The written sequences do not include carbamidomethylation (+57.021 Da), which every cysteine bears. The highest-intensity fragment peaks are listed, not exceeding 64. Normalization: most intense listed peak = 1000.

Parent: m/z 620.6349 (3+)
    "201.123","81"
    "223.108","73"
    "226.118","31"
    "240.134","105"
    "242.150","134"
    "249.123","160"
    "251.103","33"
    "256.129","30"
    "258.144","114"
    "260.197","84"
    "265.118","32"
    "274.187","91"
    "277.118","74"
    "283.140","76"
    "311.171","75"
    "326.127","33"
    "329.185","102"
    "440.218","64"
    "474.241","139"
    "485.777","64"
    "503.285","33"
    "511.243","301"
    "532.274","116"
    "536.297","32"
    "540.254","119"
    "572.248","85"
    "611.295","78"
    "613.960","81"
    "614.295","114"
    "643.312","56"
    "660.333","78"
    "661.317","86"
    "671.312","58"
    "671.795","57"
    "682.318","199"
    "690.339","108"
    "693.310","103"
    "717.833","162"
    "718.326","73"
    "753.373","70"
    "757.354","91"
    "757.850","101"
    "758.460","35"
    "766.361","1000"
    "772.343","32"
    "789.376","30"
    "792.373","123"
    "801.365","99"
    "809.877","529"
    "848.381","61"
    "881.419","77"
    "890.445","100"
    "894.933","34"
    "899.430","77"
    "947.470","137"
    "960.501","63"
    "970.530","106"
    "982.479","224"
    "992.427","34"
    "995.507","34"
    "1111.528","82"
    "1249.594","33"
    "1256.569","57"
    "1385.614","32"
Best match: AGLSPANCQ[Deamidated]SDRVNLEK [medium]; AGLSPAN[Deamidated]CQSDRVNLEK [very low]
The fragments leave the site open.
Protein's organism: Homo sapiens
Ions assigned, assuming the first:
    "201.123","81" = int. LS
    "223.108","73" = none
    "226.118","31" = none
    "240.134","105" = none
    "242.150","134" = b3
    "249.123","160" = none
    "251.103","33" = none
    "256.129","30" = int. SPA
    "258.144","114" = y2-H2O
    "260.197","84" = none
    "265.118","32" = none
    "274.187","91" = none
    "277.118","74" = none
    "283.140","76" = int. PAN
    "311.171","75" = b4-H2O
    "326.127","33" = none
    "329.185","102" = b4
    "440.218","64" = none
    "474.241","139" = none
    "485.777","64" = none
    "503.285","33" = y4
    "511.243","301" = none
    "532.274","116" = none
    "536.297","32" = none
    "540.254","119" = y14^3
    "572.248","85" = none
    "611.295","78" = none
    "613.960","81" = none
    "614.295","114" = none
    "643.312","56" = none
    "660.333","78" = none
    "661.317","86" = none
    "671.312","58" = none
    "671.795","57" = none
    "682.318","199" = y11^2
    "690.339","108" = none
    "693.310","103" = none
    "717.833","162" = y12^2
    "718.326","73" = none
    "753.373","70" = none
    "757.354","91" = y13-H2O^2
    "757.850","101" = y13-NH3^2
    "758.460","35" = y6
    "766.361","1000" = y13^2
    "772.343","32" = none
    "789.376","30" = none
    "792.373","123" = none
    "801.365","99" = y14-NH3^2
    "809.877","529" = y14^2
    "848.381","61" = b16-H2O^2
    "881.419","77" = none
    "890.445","100" = none
    "894.933","34" = y16^2
    "899.430","77" = none
    "947.470","137" = none
    "960.501","63" = y8
    "970.530","106" = none
    "982.479","224" = none
    "992.427","34" = none
    "995.507","34" = none
    "1111.528","82" = none
    "1249.594","33" = y10
    "1256.569","57" = none
    "1385.614","32" = none

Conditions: Origin (species): Homo sapiens. Sample conditions: run type: fraction series; material: cell lysate tryptic digest; method: 2D SCX-RP UHPLC-MS/MS, long gradients; fraction: SCX 50 mM salt step. Enzyme: trypsin. The spectra were recorded with HCD fragmentation.